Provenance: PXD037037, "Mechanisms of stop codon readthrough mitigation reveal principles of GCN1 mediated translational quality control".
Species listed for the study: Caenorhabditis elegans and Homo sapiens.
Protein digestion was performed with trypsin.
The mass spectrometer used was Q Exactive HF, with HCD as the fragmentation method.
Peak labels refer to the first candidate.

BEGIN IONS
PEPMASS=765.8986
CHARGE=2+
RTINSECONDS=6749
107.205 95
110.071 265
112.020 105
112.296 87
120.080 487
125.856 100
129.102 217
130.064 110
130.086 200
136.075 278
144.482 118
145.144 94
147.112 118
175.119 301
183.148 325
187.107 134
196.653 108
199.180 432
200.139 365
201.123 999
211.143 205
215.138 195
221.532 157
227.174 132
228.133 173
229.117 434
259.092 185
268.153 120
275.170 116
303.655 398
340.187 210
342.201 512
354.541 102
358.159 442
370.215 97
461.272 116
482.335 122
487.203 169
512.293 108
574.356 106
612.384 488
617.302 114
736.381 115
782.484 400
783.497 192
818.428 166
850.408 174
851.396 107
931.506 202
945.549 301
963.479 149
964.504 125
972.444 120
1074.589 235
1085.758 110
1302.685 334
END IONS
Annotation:
147.112,y1 +K
275.170,y3 +AG
461.272,y4 +K(+58.01)
574.356,y5 +L
818.428,y7 +DE
931.506,y8 +I
1302.685,y11 +EEI
229.117,b2 +DI
358.159,b3 +E
487.203,b4 +E
129.102,y1-H2O
130.086,y1-NH3
187.107,y2-NH3
201.123,a2
342.201,int(IID)
What it could be:
- DIEEIIDELK(+58.01)AGK (confidence 0.75)